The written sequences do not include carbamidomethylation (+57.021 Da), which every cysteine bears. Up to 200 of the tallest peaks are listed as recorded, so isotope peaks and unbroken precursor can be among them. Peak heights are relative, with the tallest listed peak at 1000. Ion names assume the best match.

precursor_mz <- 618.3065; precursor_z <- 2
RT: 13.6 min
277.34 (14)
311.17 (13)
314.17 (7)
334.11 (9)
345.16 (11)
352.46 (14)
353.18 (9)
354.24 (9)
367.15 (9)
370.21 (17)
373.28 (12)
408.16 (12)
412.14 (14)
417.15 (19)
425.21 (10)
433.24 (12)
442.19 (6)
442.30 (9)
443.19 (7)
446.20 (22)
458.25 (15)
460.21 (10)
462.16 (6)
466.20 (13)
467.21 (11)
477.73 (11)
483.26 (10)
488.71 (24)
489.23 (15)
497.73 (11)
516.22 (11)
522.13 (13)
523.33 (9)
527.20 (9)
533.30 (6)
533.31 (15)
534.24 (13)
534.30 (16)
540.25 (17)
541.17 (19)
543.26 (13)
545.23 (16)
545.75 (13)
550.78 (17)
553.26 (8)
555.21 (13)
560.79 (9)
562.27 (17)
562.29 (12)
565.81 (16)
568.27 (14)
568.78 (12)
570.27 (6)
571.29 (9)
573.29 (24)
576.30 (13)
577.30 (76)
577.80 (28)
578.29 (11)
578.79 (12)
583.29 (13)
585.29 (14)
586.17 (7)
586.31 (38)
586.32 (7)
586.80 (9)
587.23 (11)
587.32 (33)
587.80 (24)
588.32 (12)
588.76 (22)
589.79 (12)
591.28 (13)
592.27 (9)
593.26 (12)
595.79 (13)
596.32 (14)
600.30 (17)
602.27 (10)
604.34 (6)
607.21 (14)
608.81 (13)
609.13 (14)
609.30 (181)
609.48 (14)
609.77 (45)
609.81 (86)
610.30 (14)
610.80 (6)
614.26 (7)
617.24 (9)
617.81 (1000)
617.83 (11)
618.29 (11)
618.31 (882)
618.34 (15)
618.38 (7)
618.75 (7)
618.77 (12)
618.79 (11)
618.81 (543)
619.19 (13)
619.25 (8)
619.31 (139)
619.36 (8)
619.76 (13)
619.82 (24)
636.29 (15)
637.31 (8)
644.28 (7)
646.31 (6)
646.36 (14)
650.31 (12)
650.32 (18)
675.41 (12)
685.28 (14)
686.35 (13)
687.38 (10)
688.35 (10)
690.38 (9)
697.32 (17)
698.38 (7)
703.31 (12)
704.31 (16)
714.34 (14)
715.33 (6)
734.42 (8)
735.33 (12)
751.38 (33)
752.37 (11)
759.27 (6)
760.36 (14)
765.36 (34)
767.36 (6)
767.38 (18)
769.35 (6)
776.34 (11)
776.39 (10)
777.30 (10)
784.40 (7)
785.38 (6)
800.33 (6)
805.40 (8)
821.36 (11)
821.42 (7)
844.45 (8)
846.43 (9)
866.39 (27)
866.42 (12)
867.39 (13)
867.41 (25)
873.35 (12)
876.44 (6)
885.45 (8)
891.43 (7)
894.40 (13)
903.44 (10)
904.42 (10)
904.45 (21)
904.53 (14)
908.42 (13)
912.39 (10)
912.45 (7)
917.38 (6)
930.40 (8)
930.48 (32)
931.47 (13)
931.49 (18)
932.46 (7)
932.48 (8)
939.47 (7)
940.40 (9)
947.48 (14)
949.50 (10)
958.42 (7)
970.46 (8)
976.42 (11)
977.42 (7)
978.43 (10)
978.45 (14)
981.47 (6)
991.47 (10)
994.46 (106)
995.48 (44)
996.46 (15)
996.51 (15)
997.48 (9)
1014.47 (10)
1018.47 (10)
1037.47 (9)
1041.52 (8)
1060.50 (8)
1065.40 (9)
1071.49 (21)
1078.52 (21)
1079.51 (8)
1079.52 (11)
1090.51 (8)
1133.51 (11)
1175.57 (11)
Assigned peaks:
373.28 y_3
533.31 y_4
604.34 y_5
751.38 y_6
866.42 y_7
994.46 y_8
497.73 y_8++
370.21 b_3
703.31 b_6
976.42 b_8
488.71 b_8++
587.32 y_5-NH3
687.38 y_6-CH4SO
489.23 y_8-NH3++
553.26 y_9-NH3++
353.18 b_3-NH3
568.27 b_5-CH4SO
614.26 b_5-H2O
958.42 b_8-H2O
1071.49 b_9-H2O
586.31 parent-CH4SO++
609.30 parent-H2O++
618.31 parent++
334.11 internal DM(ox)A
345.16 internal ACL
462.16 internal QDM(ox)A
586.80 parent-CH4SO++ isotope
588.32 y_5-NH3 isotope
609.81 parent-H2O++ isotope
977.42 b_8 isotope
Candidates, best first:
1. (ac)-AKQDM(ox)ACLLK [85%]
Molecular formula: C51H90N14O17S2 | Calculated monoisotopic mass: 1234.6050 Da | Mass error: -5.3 ppm | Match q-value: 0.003 | Residues the ladder does not order: A1-K2, L9-K10

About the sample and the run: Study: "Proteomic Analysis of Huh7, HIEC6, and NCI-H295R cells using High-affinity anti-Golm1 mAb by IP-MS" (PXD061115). Species sampled: Homo sapiens. Recorded for this sample: strain: HIEC-6; treatment: control IgG pull-down; extract: immunoprecipitation. The proteins underwent trypsin digestion. The peptides were measured on Bruker Daltonics timsTOF series.